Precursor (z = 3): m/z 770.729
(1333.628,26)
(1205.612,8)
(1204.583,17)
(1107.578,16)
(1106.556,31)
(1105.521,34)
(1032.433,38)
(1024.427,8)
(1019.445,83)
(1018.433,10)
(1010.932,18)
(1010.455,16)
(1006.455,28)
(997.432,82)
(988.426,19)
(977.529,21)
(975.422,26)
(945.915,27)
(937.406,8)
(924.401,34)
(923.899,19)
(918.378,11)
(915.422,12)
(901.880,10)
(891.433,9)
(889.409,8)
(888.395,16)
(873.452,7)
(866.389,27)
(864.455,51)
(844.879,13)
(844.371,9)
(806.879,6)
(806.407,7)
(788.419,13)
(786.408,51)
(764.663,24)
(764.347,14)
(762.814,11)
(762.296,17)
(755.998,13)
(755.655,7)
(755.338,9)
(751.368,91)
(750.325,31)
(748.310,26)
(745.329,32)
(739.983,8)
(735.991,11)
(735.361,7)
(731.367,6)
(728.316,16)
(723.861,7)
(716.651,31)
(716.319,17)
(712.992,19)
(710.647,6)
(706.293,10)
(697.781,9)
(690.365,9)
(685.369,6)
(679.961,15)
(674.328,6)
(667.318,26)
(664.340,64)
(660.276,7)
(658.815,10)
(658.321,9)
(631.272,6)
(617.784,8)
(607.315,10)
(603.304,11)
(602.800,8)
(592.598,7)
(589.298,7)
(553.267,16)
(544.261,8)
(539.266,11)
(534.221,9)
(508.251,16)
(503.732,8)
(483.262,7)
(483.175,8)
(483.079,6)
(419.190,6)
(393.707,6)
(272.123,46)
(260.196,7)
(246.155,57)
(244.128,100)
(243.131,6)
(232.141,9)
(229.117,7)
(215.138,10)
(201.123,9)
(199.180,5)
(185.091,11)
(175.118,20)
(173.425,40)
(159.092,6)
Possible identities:
* FTTARQEGDVVEILSGVFEGR (0.99)
Modifications: none | Calculated mass: 2309.1652 Da | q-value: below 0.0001 | Measured neutral mass: 2309.165 Da
Interpreted peaks:
175.118  y1
232.141  y2
244.128  int(SGV)
272.123  int(GDV)
503.732  b9^2
508.251  y4
544.261  b10-H2O^2
553.267  b10^2
589.298  y5-H2O
602.800  b11^2
603.304  b11^2 iso1
607.315  y5
658.321  b12-H2O^2
658.815  b12-NH3^2
664.340  y6
667.318  b12^2
723.861  b13^2
751.368  y7
864.455  y8
891.433  b8
977.529  y9
1006.455  b9
1105.521  b10
1204.583  b11
1333.628  b12

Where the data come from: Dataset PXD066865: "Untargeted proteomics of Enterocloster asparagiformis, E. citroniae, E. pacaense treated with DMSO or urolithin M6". Proteolytic enzyme: trypsin. The instrument in this experiment was Orbitrap Fusion.